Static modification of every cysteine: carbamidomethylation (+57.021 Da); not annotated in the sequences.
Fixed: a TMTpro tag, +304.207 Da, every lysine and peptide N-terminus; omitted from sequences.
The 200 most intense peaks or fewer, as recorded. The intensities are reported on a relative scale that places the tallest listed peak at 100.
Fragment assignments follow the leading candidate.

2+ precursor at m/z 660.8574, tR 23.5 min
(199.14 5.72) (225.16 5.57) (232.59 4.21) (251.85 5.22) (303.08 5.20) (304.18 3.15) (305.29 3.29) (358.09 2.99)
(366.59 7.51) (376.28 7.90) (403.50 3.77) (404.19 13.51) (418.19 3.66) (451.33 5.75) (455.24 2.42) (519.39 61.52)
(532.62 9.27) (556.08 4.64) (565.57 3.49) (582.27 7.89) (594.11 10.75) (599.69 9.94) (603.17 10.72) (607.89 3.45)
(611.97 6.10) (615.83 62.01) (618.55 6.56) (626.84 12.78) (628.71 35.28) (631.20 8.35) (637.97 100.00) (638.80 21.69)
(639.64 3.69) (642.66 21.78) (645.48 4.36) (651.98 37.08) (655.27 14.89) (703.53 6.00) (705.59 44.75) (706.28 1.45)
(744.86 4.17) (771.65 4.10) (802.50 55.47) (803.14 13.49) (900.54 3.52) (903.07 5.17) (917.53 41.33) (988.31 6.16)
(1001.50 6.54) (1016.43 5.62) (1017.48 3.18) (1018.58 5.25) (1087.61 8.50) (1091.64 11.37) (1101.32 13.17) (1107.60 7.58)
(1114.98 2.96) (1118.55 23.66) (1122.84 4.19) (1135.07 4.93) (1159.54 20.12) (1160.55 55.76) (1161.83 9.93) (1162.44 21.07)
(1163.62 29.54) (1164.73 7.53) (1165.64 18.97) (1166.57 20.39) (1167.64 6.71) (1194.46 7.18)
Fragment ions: 418.19 is y3 +S(+27.99)QR, 703.53 is y6 +SPT, 802.50 is y7 +V, 917.53 is y8 +D, 618.55 is b3 +VDV, 705.59 is b4 +S, 1018.58 is b7 +PTS(+27.99), 900.54 is y8-17, 376.28 is a1, 519.39 is b2 or y4, 651.98 is precursor-18^2+
Peptide call: VDVSPTS(+27.99)QR
Match probability: 80%
Alternatives: another sequence or form (prob. 20%)
Measured neutral mass: 1319.700 Da

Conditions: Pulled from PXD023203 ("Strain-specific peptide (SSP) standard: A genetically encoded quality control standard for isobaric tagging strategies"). Organism of origin: Mus musculus. The digesting enzyme was trypsin. Instrument used: Orbitrap Eclipse. Fragmentation used: CID. MS2 resolution: low (0.5 m/z tolerance).